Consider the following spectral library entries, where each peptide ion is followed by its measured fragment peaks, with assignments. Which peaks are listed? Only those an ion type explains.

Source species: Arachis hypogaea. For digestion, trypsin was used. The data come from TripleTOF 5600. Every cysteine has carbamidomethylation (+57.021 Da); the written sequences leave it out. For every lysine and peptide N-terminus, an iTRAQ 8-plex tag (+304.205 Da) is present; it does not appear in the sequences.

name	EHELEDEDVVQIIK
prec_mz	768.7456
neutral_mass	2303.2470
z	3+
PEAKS
    x=110.0730 y=54.5 (immonium H)
    x=305.2148 y=34.0 (tag ion)
    x=434.2605 y=29.5 (b1)
    x=451.3116 y=83.9 (y1)
    x=543.3128 y=17.3 (a2)
    x=564.3992 y=51.7 (y2)
    x=571.3248 y=9.0 (b2)
    x=593.7775 y=16.9 (b7++)
    x=651.2894 y=100.0 (b8++)
    x=677.4750 y=24.3 (y3)
    x=700.3513 y=64.6 (b3)
    x=788.5180 y=13.5 (y4-NH3)
    x=805.5427 y=16.1 (y4)
    x=813.4410 y=15.8 (b4)
    x=904.6228 y=10.4 (y5)
    x=942.4825 y=20.3 (b5)
    x=1057.5204 y=11.2 (b6)
    x=1283.5479 y=15.8 (b8-H2O)
    x=1301.5784 y=11.3 (b8)
    x=1400.6483 y=36.0 (b9)
Chance of being right: 99%

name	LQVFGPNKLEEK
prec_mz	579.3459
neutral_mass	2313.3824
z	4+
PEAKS
    x=305.2107 y=21.6 (tag ion)
    x=418.2885 y=44.8 (b1)
    x=451.3130 y=100.0 (y1)
    x=518.3649 y=13.1 (a2)
    x=546.3649 y=42.2 (b2)
    x=617.4225 y=18.5 (a3)
    x=692.3733 y=16.4 (y3-NH3)
    x=709.3980 y=32.1 (y3)
    x=761.9491 y=12.0 (y8++)
    x=822.4944 y=15.1 (y4)
    x=832.4868 y=8.3 (b5-NH3)
    x=835.4780 y=13.9 (y9++)
    x=849.5114 y=7.9 (b5)
Chance of being right: 99%

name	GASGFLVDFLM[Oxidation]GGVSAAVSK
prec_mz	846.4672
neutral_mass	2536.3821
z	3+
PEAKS
    x=362.2295 y=24.1 (b1)
    x=405.2811 y=21.0 (a2)
    x=433.2665 y=23.7 (b2)
    x=451.3112 y=99.6 (y1)
    x=520.3107 y=26.3 (b3)
    x=538.3504 y=100.0 (y2)
    x=549.3320 y=16.2 (a4)
    x=577.3164 y=19.2 (b4)
    x=637.4189 y=31.1 (y3)
    x=696.3944 y=52.0 (a5)
    x=708.4631 y=45.9 (y4)
    x=724.3885 y=37.6 (b5)
    x=762.4692 y=19.4 (y5-NH3)
    x=779.5049 y=44.4 (y5)
    x=809.4875 y=20.6 (a6)
    x=837.4821 y=19.3 (b6)
    x=866.5269 y=23.8 (y6)
    x=936.5577 y=20.6 (b7)
    x=1022.6031 y=24.1 (y8)
    x=1051.5679 y=56.4 (b8)
    x=1079.6553 y=33.1 (y9)
    x=1198.6367 y=17.7 (b9)
    x=1311.7238 y=16.1 (b10)
Chance of being right: 99%